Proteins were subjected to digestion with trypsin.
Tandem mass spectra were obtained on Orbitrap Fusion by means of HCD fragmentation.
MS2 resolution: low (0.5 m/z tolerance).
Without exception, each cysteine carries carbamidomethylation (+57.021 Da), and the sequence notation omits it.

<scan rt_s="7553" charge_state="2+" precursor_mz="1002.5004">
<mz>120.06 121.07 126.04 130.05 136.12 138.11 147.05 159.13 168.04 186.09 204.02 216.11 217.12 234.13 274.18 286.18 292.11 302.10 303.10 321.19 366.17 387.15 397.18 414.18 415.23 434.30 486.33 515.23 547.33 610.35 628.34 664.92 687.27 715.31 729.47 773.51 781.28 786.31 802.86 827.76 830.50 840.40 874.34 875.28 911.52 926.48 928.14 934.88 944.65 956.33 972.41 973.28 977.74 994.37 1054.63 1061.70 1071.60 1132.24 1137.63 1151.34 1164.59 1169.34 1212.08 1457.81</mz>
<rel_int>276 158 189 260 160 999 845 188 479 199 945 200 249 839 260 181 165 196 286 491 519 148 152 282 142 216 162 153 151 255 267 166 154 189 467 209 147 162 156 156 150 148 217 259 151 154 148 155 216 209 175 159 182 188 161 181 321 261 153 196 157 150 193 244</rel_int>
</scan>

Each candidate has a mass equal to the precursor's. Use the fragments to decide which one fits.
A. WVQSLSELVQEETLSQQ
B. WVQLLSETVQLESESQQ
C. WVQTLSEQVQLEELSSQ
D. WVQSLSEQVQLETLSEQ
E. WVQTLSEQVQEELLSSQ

Final answer: E, WVQTLSEQVQEELLSSQ.

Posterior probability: 0.99
Ion assignments: 147.05 [y1], 234.13 [y2], 321.19 [y3], 1071.60 [b9], 414.18 [b3], 628.34 [b5], 130.05 [y1-NH3], 610.35 [b5-H2O], 217.12 [y2-NH3], 1457.81 [b12], 434.30 [y4], 216.11 [y2-H2O], 715.31 [b6], 286.18 [b2], 972.41 [b8], 1054.63 [b9-NH3], 515.23 [b4], 397.18 [b3-NH3], 547.33 [y5]